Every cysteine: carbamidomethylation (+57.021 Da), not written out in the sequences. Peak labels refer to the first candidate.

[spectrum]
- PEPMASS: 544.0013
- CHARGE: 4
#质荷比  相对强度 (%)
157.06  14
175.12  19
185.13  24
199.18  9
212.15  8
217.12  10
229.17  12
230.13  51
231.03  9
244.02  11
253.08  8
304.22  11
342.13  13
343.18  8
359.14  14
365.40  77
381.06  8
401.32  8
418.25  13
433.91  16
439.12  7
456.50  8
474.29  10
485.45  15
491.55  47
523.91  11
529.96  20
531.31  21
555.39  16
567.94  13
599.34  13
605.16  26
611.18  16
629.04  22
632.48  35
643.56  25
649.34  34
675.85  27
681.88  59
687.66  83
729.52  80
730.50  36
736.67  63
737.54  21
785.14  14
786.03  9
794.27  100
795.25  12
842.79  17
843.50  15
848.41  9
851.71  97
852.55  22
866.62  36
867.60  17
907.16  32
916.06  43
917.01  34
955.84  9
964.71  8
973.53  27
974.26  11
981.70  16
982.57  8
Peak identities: y1 +R at 175.12, y2 +E at 304.22, y3 +N at 418.25, y4 +L at 531.31, y5 +T at 632.48, y6 +P at 729.52, y6(2+) at 365.40, y7 +H at 866.62, y7(2+) at 433.91, y8 +D at 981.70, y9(2+) +K at 555.39, y10(2+) +F at 629.04, y12(2+) +SQ[+0.9840] at 736.67, y13(2+) +N[+0.9840] at 794.27, y14(2+) +D at 851.71, y16(2+) +NE at 973.53, y17(3+) +N at 687.66, b3 +INN at 342.13, y3-NH3 at 401.32, b9-H2O(2+) at 523.91, y6 M+1 at 730.50, y7 M+1 at 867.60, y8 M+1 at 982.57
Candidate: INNEDN[+0.9840]SQ[+0.9840]FKDHPTLNER (prob. 35%); alternatively IN[+0.9840]NEDN[+0.9840]SQFKDHPTLNER (prob. 30%); alternatively IN[+0.9840]NEDNSQ[+0.9840]FKDHPTLNER (prob. 15%); alternatively INN[+0.9840]EDN[+0.9840]SQFKDHPTLNER (prob. 10%)
Same sequence; the site is what is uncertain.
Protein match: Serine/threonine-protein kinase tousled-like 1 (TLK1, Q9UKI8)
Neutral mass: 2171.976 Da

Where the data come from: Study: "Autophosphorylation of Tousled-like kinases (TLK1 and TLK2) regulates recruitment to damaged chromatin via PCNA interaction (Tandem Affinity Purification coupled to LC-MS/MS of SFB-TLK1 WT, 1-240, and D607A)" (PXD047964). Sample origin: Homo sapiens. Recorded for this sample: strain: HEK293T; material: cells; treatment: tandem affinity purification with SFB-TLK1 bait; extract: streptavidin and S-protein affinity purified complexes. Protease used: trypsin. Instrument | Orbitrap Fusion Lumos. Low-resolution MS/MS; allow 0.5 m/z on fragment masses.